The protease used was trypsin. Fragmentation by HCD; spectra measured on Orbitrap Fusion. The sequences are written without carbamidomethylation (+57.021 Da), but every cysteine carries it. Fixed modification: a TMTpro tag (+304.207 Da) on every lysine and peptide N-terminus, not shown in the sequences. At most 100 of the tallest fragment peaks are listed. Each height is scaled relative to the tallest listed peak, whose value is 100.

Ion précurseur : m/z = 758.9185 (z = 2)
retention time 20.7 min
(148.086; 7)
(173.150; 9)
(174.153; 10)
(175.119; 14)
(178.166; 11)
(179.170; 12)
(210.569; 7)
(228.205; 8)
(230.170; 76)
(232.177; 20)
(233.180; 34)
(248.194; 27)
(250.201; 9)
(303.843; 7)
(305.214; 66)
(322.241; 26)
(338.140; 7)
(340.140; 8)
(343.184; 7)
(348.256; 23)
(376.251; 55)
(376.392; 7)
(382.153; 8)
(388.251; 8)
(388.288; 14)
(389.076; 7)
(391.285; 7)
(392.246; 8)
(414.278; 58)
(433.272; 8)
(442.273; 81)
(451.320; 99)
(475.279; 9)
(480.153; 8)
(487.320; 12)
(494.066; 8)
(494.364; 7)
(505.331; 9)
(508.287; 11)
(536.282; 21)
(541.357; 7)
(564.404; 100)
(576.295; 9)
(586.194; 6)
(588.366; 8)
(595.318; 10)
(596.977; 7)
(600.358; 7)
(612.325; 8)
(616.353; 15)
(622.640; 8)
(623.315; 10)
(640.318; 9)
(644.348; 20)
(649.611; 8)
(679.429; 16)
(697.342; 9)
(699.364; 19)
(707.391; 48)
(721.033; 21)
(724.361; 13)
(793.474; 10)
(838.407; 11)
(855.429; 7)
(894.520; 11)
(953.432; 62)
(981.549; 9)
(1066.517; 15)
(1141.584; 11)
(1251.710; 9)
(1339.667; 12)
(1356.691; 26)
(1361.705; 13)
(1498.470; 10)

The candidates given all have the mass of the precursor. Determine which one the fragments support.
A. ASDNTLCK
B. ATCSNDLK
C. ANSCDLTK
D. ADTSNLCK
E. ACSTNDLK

ACSTNDLK, choice E. The number of matched b and y ions is 4 for A, 10 for B, 4 for C, 4 for D and 14 for E.

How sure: very strong, 99%
Interpreted peaks: 305.214 is whole tag | 348.256 is a1 | 376.251 is b1 | 451.320 is y1 | 508.287 is a2 | 536.282 is b2 | 564.404 is y2 | 595.318 is a3 | 623.315 is b3 | 679.429 is y3 | 724.361 is b4 | 793.474 is y4 | 838.407 is b5 | 894.520 is y5 | 953.432 is b6 | 981.549 is y6 | 1066.517 is b7 | 1141.584 is y7